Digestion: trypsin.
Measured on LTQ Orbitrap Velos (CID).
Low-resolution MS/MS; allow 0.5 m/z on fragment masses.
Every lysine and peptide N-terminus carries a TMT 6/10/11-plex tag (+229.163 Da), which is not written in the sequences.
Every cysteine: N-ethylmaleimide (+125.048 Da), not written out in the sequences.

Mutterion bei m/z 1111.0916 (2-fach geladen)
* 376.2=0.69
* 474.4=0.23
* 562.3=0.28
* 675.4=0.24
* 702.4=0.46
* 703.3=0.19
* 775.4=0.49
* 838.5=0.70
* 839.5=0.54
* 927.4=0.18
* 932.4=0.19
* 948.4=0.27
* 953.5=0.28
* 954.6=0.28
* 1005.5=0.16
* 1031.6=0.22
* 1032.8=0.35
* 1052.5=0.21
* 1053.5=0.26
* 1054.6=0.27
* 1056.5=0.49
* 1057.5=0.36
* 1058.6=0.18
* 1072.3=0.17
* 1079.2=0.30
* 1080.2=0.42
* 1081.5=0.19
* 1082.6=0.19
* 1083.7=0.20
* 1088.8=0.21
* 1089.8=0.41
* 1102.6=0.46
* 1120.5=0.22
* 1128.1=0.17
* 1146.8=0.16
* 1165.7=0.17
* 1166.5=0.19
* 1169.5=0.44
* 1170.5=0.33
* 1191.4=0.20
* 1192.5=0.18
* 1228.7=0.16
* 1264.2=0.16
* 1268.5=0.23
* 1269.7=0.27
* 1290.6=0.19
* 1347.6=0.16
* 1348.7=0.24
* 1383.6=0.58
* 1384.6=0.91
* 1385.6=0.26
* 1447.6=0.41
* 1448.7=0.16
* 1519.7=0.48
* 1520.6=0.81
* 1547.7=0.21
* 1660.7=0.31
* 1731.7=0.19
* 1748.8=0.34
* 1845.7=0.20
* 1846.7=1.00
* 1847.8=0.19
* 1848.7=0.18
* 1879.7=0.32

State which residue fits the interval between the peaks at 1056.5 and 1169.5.
The step is 113.0; leucine or isoleucine (L/I) has residue mass 113.1 and matches it.

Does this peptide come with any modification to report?
No, none.

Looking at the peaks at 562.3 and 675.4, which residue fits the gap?
The peaks are 113.1 apart, matching leucine or isoleucine (L/I) with residue mass 113.1.

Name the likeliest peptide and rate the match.
LMCPQEIVDYIADK
Estimated confidence: 0.99

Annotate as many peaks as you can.
y1+	376.2
b2+	474.4
y3+	562.3
y4+	675.4
b3+	702.4
b3+ M+1	703.3
y5+	838.5
b5+	927.4
y6+	953.5
y7+	1052.5
b6+	1056.5
b6+ M+1	1057.5
y8+	1165.7
b7+	1169.5
b7+ M+1	1170.5
b8+	1268.5
b9+	1383.6
y11+	1519.7
b13+	1845.7